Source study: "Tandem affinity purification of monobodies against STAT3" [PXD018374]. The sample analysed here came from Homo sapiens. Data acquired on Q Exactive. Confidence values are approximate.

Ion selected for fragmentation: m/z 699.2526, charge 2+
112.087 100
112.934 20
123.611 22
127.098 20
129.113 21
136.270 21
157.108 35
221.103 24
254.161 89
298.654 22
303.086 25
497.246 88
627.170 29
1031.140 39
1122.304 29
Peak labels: no assignments
Shortlist: unassigned